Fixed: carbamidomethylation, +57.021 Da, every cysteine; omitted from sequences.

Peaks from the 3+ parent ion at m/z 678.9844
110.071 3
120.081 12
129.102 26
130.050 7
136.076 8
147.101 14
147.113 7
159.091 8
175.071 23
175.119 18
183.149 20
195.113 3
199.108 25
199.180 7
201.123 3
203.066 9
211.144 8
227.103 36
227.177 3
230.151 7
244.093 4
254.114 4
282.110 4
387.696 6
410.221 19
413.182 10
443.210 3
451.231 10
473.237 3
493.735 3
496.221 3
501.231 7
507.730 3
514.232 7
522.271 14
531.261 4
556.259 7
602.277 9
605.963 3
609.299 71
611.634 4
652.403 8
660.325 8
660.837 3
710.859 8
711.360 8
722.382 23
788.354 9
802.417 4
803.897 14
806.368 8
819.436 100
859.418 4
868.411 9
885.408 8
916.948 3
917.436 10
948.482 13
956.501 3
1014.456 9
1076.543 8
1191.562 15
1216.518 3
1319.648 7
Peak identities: y(7) (819.436) | y(5) (609.299) | int PE (227.103) | int PE-CO (199.108) | y(6) (722.382) | a(2) (175.071) | int PL-CO (183.149) | y(7)++ (410.221) | y(1) (175.119) | y(10) (1191.562) | y(4) (522.271) | y(13)++ (803.897) | y(8) (948.482) | immonium F (120.081) | y(3) (451.231) | int PEW (413.182) | y(14)++ (868.411) | b(2) (203.066) | int PL (211.144) | y(11)++ (660.325) | y(12)++ 13C (711.360) | y(12)++ (710.859) | y(9) (1076.543) | immonium W (159.091) | int TK (230.151) | y(11) (1319.648) | int PEWT (514.232) | int KDQE (501.231) | int DQ (244.093) | b(3)-H2O (282.110) | y(15)+++ (611.634) | y(7)-NH3 (802.417) | int WTKD (531.261) | y(14)-H2O++ (859.418) | y(15)++ (916.948) | int TKDQ (473.237) | int LS (201.123) | b(10) (1216.518)
Putative peptide: DSPEWTKDQEPLSAFER
Estimated confidence: firm, 99%
Mass error: -0.8 ppm | Intensity explained: 76% | Neutral mass: 2033.931 Da | Order taken from the database: D1-S2, F15-E16

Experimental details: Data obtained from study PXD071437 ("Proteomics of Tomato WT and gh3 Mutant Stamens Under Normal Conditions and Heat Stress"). Source organism: Solanum lycopersicum. The sample: strain: Micro-Tom; material: stamens from 10 mm floral buds. The proteins had been digested by trypsin. These spectra were measured on Q Exactive.